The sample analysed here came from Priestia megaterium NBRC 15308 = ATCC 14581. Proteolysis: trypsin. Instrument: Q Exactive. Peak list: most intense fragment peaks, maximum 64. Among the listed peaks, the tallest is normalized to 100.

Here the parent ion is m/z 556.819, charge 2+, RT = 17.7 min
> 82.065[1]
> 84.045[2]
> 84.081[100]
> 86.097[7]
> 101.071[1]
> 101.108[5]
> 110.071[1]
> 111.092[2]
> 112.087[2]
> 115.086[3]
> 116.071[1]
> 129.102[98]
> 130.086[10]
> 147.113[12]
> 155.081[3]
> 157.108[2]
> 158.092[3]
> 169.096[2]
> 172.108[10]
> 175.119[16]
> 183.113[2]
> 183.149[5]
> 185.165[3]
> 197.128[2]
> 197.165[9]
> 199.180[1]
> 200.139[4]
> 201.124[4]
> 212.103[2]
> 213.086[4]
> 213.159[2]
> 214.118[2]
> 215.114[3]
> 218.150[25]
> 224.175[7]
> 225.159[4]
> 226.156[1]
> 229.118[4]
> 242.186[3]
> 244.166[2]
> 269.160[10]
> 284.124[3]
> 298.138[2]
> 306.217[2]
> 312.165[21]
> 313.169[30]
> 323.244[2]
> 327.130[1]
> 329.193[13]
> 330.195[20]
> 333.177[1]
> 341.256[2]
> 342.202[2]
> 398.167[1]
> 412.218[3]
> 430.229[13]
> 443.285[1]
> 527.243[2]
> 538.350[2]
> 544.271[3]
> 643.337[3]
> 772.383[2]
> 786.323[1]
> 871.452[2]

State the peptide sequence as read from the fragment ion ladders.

The precursor appears at m/z 556.819 with charge 2+; its neutral mass is 1111.623 Da.

y series | from C-terminus | start H2O + H+ (19.018):
y1 147.113: +128.095 = K
y2 218.150: +71.037 = A
y3 333.177: +115.027 = D
y4 430.229: +97.052 = P
y5 544.271: +114.042 = N
y6 643.337: +99.066 = V
y7 772.383: +129.046 = E
y8 871.452: +99.069 = V
MH+ - last y ion: 241.18 = tentatively K + L/I, order unknown

b ladder (N-terminus first), start = proton (1.007):
b2 242.186: +241.179 = tentatively K + L/I, order unknown
b3 341.256: +99.070 = V

These singly charged ions give only part of the sequence: [241.179]VEVNPDAK.

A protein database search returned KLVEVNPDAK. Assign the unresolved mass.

241.179 Da is KL, whose residues add up to 241.179.
Its calculated mass is 1111.624 Da, and the precursor gives 1111.623.

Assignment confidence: confident
Identified fragments: 84.045 is E-H2O immonium | 84.081 is K-NH3 immonium | 86.097 is L/I immonium | 101.108 is a1 | 129.102 is y1-H2O | 130.086 is y1-NH3 | 147.113 is y1 | 200.139 is y2-H2O | 201.124 is y2-NH3 | 218.150 is y2 | 224.175 is b2-H2O | 225.159 is b2-NH3 | 242.186 is b2 | 284.124 is int(PDA) | 313.169 is y6-H2O++ | 323.244 is b3-H2O | 327.130 is int(NPD) | 333.177 is y3 | 341.256 is b3 | 342.202 is int(LVE) | 398.167 is int(NPDA) | 412.218 is y4-H2O | 430.229 is y4 | 527.243 is y5-NH3 | 544.271 is y5 | 643.337 is y6 | 772.383 is y7 | 871.452 is y8